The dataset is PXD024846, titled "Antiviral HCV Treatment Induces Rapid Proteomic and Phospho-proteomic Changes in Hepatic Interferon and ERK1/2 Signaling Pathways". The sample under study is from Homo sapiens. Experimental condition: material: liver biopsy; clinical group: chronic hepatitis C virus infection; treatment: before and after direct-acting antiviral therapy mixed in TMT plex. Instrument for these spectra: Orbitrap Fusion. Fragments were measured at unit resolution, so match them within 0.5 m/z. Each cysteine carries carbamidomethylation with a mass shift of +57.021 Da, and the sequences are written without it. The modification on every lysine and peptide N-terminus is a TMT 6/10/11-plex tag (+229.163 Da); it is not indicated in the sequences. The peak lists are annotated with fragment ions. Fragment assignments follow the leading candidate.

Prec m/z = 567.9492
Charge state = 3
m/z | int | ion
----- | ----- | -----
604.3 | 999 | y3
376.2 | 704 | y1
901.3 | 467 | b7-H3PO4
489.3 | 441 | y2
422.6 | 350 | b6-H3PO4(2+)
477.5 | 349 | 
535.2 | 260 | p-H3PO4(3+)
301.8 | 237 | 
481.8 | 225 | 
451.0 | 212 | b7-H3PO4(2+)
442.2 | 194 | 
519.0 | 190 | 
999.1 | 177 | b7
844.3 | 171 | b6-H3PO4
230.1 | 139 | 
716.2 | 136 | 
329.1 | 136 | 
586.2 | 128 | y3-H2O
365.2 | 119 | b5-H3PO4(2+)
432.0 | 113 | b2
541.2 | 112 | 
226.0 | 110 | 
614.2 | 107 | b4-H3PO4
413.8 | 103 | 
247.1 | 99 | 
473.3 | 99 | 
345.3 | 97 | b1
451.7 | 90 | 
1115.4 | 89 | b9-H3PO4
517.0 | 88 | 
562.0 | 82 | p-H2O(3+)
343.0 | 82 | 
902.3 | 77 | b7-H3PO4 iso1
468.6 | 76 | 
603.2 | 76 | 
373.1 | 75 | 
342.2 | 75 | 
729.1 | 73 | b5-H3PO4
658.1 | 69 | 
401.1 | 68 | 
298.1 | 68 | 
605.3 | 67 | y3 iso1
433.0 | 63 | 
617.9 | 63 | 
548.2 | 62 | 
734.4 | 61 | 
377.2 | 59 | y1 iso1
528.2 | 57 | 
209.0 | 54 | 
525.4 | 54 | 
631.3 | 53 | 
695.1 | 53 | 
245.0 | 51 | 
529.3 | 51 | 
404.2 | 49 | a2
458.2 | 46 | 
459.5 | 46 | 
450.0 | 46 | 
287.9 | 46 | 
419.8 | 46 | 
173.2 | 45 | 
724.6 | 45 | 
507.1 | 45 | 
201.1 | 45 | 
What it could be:
* DSLS(+79.97)DDGVDLK [0.80]
* DS(+79.97)LSDDGVDLK [0.20]
Localization is not certain.
Protein: Tyrosine-protein kinase Lyn (LYN, P07948)